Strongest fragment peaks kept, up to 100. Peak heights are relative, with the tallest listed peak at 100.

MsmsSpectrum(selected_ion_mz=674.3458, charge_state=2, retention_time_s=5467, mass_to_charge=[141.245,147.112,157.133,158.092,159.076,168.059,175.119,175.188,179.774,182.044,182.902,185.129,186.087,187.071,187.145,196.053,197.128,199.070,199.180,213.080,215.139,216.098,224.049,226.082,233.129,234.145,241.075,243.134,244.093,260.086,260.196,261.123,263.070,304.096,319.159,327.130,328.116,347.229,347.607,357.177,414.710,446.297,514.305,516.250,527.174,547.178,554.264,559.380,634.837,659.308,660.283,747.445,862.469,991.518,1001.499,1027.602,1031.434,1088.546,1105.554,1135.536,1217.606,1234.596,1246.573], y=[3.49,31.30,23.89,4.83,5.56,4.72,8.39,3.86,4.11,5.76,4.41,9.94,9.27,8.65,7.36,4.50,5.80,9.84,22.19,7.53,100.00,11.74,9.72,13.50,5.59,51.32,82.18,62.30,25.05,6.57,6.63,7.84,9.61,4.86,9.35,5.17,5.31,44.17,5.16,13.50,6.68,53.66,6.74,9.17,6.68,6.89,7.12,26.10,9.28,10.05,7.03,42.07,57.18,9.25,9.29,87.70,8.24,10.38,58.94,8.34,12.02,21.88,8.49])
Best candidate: IENEN(deam)GMIVLSK
Match probability: 0.99
Other possibilities: n/a
Modifications: deamidation on N5
Molecular formula: C57H98N14O21S
Error: +1.4 ppm
Share of listed intensity explained: 55%
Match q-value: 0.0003
Measured neutral mass: 1346.677 Da
Fragment ions: {"147.112": "y1", "215.139": "a2", "216.098": "int. EN-CO", "226.082": "int. EN-H2O", "234.145": "y2", "243.134": "b2", "244.093": "int. EN", "304.096": "int. N(deam)GM", "347.229": "y3", "357.177": "b3", "446.297": "y4", "559.380": "y5", "747.445": "y7", "862.469": "y8", "991.518": "y9", "1105.554": "y10", "1234.596": "y11"}

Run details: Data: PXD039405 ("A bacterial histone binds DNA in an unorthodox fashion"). Sample conditions: organism: Bdellovibrio bacteriovorus; material: cells; extract: whole cell extract; method: Q Exactive, HCD, 120 min gradient. Enzyme: trypsin. The peptide ions were fragmented by HCD.